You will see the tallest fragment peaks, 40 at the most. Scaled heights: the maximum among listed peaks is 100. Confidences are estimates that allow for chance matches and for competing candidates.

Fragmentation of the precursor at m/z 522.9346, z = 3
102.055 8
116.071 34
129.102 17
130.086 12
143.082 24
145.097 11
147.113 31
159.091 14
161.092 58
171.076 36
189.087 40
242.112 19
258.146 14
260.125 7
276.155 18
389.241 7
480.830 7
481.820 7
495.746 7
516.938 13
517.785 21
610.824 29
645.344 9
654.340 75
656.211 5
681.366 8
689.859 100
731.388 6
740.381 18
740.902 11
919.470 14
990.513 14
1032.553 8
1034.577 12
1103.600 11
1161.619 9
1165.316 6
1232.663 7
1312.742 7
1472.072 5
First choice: STASWAERFAALEK - confident
Mods: none
Chemical formula: C70H107N19O22
Precursor mass error: -1.2 ppm
Share of listed intensity explained: 72%
Cleavages seen: 8 of 13
Source protein: Spectrin beta chain, erythrocytic (SPTB, P11277)
Ion assignments:
102.055 8 imm E
116.071 34 none
129.102 17 y1-H2O
130.086 12 y1-NH3
143.082 24 AA internal
145.097 11 none
147.113 31 y1
159.091 14 imm W
161.092 58 a2
171.076 36 b2-H2O
189.087 40 b2
242.112 19 b3-H2O
258.146 14 y2-H2O
260.125 7 b3
276.155 18 y2
389.241 7 y3
480.830 7 none
481.820 7 none
495.746 7 none
516.938 13 none
517.785 21 y9 2+
610.824 29 y10 2+
645.344 9 none
654.340 75 y11 2+
656.211 5 none
681.366 8 none
689.859 100 y12 2+
731.388 6 none
740.381 18 y13 2+
740.902 11 none
919.470 14 none
990.513 14 none
1032.553 8 none
1034.577 12 none
1103.600 11 none
1161.619 9 none
1165.316 6 none
1232.663 7 none
1312.742 7 none
1472.072 5 none

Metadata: The sample under study is from Homo sapiens. Cleavage enzyme: trypsin. Fragmentation used: HCD.